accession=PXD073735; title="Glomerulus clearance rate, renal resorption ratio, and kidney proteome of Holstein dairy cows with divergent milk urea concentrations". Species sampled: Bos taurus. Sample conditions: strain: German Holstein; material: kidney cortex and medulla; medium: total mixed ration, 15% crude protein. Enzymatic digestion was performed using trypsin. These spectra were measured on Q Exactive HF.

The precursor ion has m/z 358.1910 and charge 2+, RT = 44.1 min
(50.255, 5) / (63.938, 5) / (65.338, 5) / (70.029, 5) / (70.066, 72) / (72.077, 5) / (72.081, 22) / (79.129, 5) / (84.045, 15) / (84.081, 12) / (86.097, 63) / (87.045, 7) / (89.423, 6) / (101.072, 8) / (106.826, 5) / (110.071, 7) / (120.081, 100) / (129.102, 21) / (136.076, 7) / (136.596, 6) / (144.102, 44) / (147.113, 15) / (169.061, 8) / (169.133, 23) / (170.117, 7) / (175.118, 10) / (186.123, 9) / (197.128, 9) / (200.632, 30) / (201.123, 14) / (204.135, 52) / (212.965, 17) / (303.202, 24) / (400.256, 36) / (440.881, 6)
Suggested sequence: [-17.0265]-QGFPVGK (confident, 98%)
Calculated mass: 714.3701 Da
Backbone bonds with an ion: 5 of 6
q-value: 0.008
Organism: Bos taurus
Observed mass: 714.367 Da
Order not shown by the fragments: Q1-G2
Interpreted peaks:
| m/z | ion |
|---|---|
| 120.08 | imm F |
| 70.07 | imm P |
| 204.14 | y2 |
| 400.26 | y4 |
| 200.63 | y4++ |
| 303.20 | y3 |
| 169.13 | int. PV-CO |
| 72.08 | imm V |
| 129.10 | y1-H2O |
| 84.05 | a1 |
| 147.11 | y1 |
| 84.08 | imm K-NH3 |
| 197.13 | int. PV |
| 186.12 | y2-H2O |
| 101.07 | imm Q |
| 169.06 | b2 |